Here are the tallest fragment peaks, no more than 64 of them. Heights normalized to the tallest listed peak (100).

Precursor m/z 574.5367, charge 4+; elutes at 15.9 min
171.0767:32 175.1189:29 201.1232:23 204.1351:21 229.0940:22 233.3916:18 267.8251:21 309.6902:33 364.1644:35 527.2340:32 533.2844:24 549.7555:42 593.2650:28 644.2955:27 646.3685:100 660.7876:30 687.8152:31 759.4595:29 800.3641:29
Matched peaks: y2 +GK = 204.14 | y3 +C(+57.02) = 364.16 | y4 +Y = 527.23 | y11^2+ = 549.76 | y12^2+ +S = 593.27 | b6 = 646.37 | b7 +L = 759.46 | internal GGN = 229.09 | internal PAHQV = 533.28
Interpretation: IPAHQVLYSTSGGNASGKYC(+57.02)GK, 90%
Molecular formula: C99H155N29O32S; Precursor error: +2.8 ppm; Matched intensity: 55%; Bonds covered: 7 of 21; Protein: Myoferlin (Myof, Q69ZN7); Residues: 778-799; Species: Mus musculus; Neutral mass: 2294.118 Da; Residues whose order the peaks leave open: I1-V6, Y8-T10, G12-K18, G21-K22

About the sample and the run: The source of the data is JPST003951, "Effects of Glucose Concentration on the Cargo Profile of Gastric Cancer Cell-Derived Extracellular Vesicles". Organism: Mus musculus. Recorded for this sample: strain: GAN-KP gastric cancer cells; material: extracellular vesicles from conditioned medium. The proteins had been digested by trypsin. MS used: Q Exactive.